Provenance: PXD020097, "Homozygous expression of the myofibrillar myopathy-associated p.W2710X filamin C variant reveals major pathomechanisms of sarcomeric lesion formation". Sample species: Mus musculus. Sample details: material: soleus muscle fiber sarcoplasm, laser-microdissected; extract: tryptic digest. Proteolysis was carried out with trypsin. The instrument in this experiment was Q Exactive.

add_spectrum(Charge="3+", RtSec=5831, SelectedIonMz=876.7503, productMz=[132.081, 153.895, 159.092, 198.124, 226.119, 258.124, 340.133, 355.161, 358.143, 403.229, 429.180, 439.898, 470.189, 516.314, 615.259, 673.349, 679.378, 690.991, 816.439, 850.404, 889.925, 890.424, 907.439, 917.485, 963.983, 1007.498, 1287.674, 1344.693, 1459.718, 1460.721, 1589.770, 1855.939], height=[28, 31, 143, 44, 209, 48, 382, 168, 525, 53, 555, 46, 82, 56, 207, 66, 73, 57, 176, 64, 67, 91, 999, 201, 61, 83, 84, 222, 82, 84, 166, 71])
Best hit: C[Pyro-carbamidomethyl]TLAWSLPQEDGGAEITHYIVER
Assignment confidence: 0.70
Competing matches: another sequence or form 0.30
Matched peaks: 403.229: y3, 516.314: y4, 679.378: y5, 816.439: y6, 917.485: y7, 1287.674: y11, 1344.693: y12, 1459.718: y13, 907.439: y16(2+), 963.983: y17(2+), 1007.498: y18(2+), 358.143: b3, 429.180: b4, 615.259: b5, 850.404: y15-NH3(2+), 340.133: b3-H2O, 198.124: int PQ-CO, 226.119: int PQ, 258.124: int AW, 355.161: int PQE, 470.189: int PQED, 159.092: Imm-W, 1460.721: y13+i